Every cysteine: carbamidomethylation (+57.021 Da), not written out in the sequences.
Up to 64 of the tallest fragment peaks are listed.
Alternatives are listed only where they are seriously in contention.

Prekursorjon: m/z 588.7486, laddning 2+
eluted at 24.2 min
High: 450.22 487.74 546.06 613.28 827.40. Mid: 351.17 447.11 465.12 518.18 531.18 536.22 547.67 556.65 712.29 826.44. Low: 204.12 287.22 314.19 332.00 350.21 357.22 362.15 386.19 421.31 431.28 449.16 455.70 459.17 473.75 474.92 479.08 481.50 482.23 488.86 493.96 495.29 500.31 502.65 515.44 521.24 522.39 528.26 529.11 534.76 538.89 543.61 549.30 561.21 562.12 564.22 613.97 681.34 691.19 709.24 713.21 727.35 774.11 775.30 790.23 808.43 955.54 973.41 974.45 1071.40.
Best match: DSM(ox)DVYVM(ox)GK (confidence 99%)
Mods: oxidation on M3 and oxidation on M8
Mass error: -1.0 ppm
Peak assignments: 204.12 -> y2; 332.00 -> b3-H2O; 350.21 -> b3; 351.17 -> y3; 447.11 -> b4-H2O; 450.22 -> y4; 465.12 -> b4; 487.74 -> y8++; 531.18 -> y9++; 536.22 -> a5; 564.22 -> b5; 613.28 -> y5; 709.24 -> b6-H2O; 712.29 -> y6; 713.21 -> y6 13C; 727.35 -> b6; 826.44 -> b7; 827.40 -> y7; 973.41 -> b8

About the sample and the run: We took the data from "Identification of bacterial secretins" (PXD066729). Recorded for this sample: organism: Myxococcus xanthus; strain: DK1622; material: cell envelope. Digest: trypsin. How were the spectra acquired? On LTQ Orbitrap Elite, using CID. Fragment tolerance: 0.5 m/z.